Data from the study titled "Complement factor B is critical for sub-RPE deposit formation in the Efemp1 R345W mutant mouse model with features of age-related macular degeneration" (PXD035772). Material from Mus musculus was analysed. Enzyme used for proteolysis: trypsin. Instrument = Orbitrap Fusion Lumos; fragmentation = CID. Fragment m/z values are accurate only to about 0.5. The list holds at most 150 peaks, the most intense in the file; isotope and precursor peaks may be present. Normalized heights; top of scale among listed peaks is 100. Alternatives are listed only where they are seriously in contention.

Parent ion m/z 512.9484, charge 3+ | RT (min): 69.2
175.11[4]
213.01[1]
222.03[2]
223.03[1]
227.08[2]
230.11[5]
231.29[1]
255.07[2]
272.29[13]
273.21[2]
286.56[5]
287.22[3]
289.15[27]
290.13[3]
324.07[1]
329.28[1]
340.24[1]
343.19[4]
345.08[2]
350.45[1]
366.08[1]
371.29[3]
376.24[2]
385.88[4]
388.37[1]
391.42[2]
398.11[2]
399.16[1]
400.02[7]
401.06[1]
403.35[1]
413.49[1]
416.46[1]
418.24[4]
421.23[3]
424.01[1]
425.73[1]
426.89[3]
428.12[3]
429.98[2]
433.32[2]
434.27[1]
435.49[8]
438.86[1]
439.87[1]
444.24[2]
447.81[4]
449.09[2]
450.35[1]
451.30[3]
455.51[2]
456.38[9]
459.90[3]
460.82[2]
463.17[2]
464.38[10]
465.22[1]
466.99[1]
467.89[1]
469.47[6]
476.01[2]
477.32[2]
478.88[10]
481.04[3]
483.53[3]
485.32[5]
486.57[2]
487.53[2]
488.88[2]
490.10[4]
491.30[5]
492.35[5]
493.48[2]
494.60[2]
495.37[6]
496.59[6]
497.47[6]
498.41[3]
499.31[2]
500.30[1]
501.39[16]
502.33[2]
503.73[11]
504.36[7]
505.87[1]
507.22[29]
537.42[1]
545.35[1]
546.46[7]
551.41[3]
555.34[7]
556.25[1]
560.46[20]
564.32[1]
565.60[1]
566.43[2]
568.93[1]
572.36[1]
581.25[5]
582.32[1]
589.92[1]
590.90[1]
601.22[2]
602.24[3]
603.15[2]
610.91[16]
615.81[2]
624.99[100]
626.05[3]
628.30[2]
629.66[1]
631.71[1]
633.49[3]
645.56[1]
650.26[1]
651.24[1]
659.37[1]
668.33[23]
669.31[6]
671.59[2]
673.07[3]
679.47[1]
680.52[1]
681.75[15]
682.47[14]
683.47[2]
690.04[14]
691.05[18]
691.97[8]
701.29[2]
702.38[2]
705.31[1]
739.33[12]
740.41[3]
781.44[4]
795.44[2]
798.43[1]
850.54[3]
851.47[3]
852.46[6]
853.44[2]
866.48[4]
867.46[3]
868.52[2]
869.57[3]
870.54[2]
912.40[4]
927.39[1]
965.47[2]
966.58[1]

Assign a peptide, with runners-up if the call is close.
[+229.1629]-GRELLASYENR
Confidence: almost certain
Alternative assignments: none in contention

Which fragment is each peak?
{"175.11": "y1", "287.22": "b1", "289.15": "y2", "418.24": "y3", "478.88": "b7++", "507.22": "precursor-H2O+++", "560.46": "b8++", "581.25": "y4", "582.32": "y4 iso1", "624.99": "b9++", "668.33": "y5", "669.31": "y5 iso1", "681.75": "b10++", "739.33": "y6", "740.41": "y6 iso1", "869.57": "b6", "965.47": "y8", "966.58": "y8 iso1"}

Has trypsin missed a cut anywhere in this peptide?
Yes: after R2 (1 in all).